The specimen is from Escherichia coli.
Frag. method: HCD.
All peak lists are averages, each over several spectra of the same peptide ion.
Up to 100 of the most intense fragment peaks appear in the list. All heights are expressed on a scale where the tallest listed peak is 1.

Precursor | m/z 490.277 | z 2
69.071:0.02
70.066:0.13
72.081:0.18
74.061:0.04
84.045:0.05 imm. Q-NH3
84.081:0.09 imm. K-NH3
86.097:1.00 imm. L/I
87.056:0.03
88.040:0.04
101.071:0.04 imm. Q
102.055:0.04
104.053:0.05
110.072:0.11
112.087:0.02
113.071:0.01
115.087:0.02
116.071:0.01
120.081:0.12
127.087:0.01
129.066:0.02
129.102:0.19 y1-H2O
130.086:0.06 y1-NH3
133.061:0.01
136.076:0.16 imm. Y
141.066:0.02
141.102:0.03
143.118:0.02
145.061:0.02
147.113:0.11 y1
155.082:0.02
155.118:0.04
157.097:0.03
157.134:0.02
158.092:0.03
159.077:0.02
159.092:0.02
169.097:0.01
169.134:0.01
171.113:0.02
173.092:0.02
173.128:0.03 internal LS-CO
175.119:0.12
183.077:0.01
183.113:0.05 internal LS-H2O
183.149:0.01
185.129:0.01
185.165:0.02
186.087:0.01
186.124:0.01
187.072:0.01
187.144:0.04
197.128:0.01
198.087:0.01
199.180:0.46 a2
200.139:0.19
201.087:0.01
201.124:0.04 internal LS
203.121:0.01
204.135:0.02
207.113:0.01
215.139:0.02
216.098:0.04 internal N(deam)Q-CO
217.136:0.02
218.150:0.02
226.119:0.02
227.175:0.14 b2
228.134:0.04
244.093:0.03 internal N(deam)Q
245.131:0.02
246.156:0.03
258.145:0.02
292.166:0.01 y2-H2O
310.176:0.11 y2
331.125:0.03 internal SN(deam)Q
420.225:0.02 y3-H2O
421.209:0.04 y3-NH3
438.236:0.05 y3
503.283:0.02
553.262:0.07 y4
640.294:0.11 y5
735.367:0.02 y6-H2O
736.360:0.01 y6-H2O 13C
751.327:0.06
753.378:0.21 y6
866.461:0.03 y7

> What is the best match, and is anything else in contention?
LILSN(deam)QYK
Probability: 0.99

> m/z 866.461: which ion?
m/z 866.461 is y7: the last 7 residues (ILSNQYK), charge 1+.

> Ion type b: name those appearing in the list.
b2.

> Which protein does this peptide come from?
UPF0304 protein YfbU (yfbU, P0A8W8), residues 9 to 16.

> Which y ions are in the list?
y1, y2, y3, y4, y5, y6 and y7.